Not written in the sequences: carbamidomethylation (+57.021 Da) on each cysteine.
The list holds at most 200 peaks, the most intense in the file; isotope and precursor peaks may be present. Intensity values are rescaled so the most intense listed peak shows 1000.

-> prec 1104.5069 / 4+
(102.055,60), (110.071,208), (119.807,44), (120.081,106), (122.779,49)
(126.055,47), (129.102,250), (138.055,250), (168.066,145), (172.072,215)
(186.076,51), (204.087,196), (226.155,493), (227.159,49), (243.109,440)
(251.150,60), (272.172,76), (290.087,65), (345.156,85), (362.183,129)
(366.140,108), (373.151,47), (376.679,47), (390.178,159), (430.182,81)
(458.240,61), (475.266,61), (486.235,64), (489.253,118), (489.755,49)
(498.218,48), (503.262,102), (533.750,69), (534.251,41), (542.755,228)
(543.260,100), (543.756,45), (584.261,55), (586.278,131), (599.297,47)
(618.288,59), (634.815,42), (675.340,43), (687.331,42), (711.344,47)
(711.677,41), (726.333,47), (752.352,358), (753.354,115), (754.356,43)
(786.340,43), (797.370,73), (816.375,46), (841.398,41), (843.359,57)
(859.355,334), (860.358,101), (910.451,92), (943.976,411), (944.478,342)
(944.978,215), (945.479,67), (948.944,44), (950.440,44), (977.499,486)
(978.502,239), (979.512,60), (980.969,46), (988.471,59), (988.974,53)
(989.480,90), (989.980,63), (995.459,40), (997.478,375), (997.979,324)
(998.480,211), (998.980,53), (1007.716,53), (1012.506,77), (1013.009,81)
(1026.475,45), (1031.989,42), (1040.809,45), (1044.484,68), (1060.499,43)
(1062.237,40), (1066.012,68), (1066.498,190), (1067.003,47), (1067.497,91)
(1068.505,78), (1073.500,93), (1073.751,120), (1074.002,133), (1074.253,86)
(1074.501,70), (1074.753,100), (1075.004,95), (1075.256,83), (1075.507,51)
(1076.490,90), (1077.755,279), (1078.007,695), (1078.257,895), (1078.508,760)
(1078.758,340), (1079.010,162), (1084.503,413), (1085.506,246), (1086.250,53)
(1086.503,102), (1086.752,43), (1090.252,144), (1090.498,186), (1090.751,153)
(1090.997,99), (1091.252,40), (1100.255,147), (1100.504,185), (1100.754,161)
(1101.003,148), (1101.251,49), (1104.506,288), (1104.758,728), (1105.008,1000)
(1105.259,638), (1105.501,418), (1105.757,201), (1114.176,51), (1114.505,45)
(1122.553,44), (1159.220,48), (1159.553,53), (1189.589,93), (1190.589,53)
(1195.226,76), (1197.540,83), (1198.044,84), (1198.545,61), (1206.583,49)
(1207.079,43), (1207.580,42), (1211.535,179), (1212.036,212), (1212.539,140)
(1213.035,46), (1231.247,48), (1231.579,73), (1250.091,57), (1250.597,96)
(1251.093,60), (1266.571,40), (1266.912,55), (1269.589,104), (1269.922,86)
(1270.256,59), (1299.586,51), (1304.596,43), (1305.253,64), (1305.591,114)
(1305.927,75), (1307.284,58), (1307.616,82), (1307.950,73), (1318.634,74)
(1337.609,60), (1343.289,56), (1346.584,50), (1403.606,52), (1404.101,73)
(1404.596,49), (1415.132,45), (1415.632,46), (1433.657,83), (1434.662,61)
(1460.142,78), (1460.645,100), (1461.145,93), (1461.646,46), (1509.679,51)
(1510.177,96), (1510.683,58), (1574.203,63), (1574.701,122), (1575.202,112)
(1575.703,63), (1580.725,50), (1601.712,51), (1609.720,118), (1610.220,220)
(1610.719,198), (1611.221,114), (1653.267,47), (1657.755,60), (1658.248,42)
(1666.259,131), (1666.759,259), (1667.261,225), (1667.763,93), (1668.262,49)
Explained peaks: 272.172 -> y_2, 586.278 -> y_5, 859.355 -> y_7, 430.182 -> y_7 2+, 1084.503 -> y_9, 542.755 -> y_9 2+, 599.297 -> y_10 2+, 634.815 -> y_11 2+, 997.478 -> y_18 2+, 1066.012 -> y_19 2+, 1122.553 -> y_20 2+, 1266.571 -> y_33 3+, 1090.252 -> y_38 4+, 172.072 -> b_2, 243.109 -> b_3, 390.178 -> b_4, 503.262 -> b_5, 618.288 -> b_6, 1189.589 -> b_11, 1318.634 -> b_12, 1433.657 -> b_13, 1580.725 -> b_14, 841.398 -> b_15 2+, 948.944 -> b_17 2+, 1211.535 -> b_21 2+, 1403.606 -> b_25 2+, 1460.142 -> b_26 2+, 1509.679 -> b_27 2+, 1574.203 -> b_28 2+, 1609.720 -> b_29 2+, 1666.259 -> b_30 2+, 988.471 -> y_18-H2O 2+, 373.151 -> b_4-NH3, 486.235 -> b_5-NH3, 1657.755 -> b_30-NH3 2+, 362.183 -> a_4, 475.266 -> a_5, 1100.255 -> prec-NH3 4+, 1104.506 -> prec 4+, 498.218 -> internal PGDDL, 102.055 -> Imm-E, 110.071 -> Imm-H, 120.081 -> Imm-F, 543.260 -> y_9 2+ isotope, 860.358 -> y_7 isotope, 988.974 -> y_18-H2O 2+ isotope, 989.480 -> y_18-H2O 2+ 2nd isotope, 989.980 -> y_18-H2O 2+ 3rd isotope, 997.979 -> y_18 2+ isotope, 998.480 -> y_18 2+ 2nd isotope, 998.980 -> y_18 2+ 3rd isotope, 1085.506 -> y_9 isotope, 1086.503 -> y_9 2nd isotope, 1090.498 -> y_38 4+ isotope, 1090.751 -> y_38 4+ 2nd isotope, 1090.997 -> y_38 4+ 3rd isotope, 1100.504 -> prec-NH3 4+ isotope, 1100.754 -> prec-NH3 4+ 2nd isotope, 1101.003 -> prec-NH3 4+ 3rd isotope, 1104.758 -> prec 4+ isotope, 1105.008 -> prec 4+ 2nd isotope, 1105.259 -> prec 4+ 3rd isotope, 1190.589 -> b_11 isotope, 1212.036 -> b_21 2+ isotope, 1212.539 -> b_21 2+ 2nd isotope, 1213.035 -> b_21 2+ 3rd isotope, 1266.912 -> y_33 3+ isotope, 1404.101 -> b_25 2+ isotope, 1404.596 -> b_25 2+ 2nd isotope, 1434.662 -> b_13 isotope, 1460.645 -> b_26 2+ isotope, 1461.145 -> b_26 2+ 2nd isotope, 1461.646 -> b_26 2+ 3rd isotope, 1510.177 -> b_27 2+ isotope, 1510.683 -> b_27 2+ 2nd isotope, 1574.701 -> b_28 2+ isotope, 1575.202 -> b_28 2+ 2nd isotope, 1575.703 -> b_28 2+ 3rd isotope, 1610.220 -> b_29 2+ isotope, 1610.719 -> b_29 2+ 2nd isotope, 1611.221 -> b_29 2+ 3rd isotope, 1658.248 -> b_30-NH3 2+ isotope, 1666.759 -> b_30 2+ isotope, 1667.261 -> b_30 2+ 2nd isotope, 1667.763 -> b_30 2+ 3rd isotope
Peptide: GNAFLDTDNKIEDFTQSCDLHPGDDLVEALPKP(+15.99)CPGCPR, tentative; else GNAFLDTDNKIEDFTQSCDLHPGDDLVEALPKPCP(+15.99)GCPR, tentative
The doubt is over which residue is modified.
Taxon: Mus musculus; Precursor neutral mass: 4413.998 Da

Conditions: The sample was prepared from Mus musculus. Sample details: material: blood plasma. The sample was digested using trypsin. The fragments were produced by HCD.